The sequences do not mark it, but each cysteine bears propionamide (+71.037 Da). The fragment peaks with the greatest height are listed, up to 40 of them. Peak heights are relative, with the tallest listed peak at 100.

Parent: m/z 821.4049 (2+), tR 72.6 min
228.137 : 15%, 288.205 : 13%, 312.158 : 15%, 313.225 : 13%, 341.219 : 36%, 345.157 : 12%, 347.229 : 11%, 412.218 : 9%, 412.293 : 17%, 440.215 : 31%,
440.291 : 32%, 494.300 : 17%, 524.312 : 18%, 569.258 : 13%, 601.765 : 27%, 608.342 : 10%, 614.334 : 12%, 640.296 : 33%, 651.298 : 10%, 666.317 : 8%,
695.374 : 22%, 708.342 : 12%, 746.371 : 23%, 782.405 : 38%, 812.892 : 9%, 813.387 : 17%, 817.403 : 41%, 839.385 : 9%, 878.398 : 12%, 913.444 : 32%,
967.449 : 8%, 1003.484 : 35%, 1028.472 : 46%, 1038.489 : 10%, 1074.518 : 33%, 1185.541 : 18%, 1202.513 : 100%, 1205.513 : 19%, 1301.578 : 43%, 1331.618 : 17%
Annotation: 347.229: y3 +LSK | 494.300: y4 +F | 608.342: y5 +N | 695.374: y6 +S | 782.405: y7 +S | 913.444: y8 +M | 1028.472: y9 +D | 1202.513: y10 +C | 601.765: y10^2 | 1301.578: y11 +V | 651.298: y11^2 | 228.137: b3 +GAV | 341.219: b4 +L | 440.291: b5 +V | 614.334: b6 +C | 313.225: a4 | 412.293: a5 | 812.892: parent-NH3^2 | 813.387: parent-NH3^2+i
Rank 1: GAVLVCDMSSNFLSK
Confidence: firm, 99%
Precursor mass error: +3.1 ppm
Share of listed intensity explained: 57%
Backbone bonds with an ion: 10 of 14
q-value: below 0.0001
Source protein: Phosphoserine aminotransferase (PSAT1, Q9Y617)
Residues: 170-184
Order not fixed by the main ion series: G1-V3, L13-K15

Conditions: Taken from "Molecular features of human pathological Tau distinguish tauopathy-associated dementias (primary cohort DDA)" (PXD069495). Biological source: Homo sapiens. Recorded for this sample: material: cerebral cortex; clinical group: Alzheimer disease; extract: sarkosyl-insoluble fraction. The proteins had been digested by trypsin. What were the spectra measured on? timsTOF Pro.